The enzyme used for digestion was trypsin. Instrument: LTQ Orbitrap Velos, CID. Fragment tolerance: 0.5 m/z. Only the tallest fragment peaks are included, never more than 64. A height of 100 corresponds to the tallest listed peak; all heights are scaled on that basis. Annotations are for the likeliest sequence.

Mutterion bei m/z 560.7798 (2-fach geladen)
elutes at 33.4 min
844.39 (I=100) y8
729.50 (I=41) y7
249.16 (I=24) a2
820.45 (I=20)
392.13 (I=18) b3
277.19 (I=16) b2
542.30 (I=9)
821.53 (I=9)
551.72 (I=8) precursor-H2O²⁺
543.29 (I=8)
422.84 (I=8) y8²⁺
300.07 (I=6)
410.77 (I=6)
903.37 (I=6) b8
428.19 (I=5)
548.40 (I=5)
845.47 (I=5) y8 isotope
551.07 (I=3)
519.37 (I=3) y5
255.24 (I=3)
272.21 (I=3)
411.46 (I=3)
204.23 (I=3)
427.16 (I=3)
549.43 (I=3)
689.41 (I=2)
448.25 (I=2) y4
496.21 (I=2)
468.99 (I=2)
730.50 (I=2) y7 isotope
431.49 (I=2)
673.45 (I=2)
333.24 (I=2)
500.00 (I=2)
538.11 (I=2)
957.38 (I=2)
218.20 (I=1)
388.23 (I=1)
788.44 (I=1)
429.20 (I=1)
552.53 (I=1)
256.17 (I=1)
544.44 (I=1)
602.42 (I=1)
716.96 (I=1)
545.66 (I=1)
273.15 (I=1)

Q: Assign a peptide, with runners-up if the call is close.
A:
* YIDPLADDAK 99%

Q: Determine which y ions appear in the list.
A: y4, y5, y7 and y8.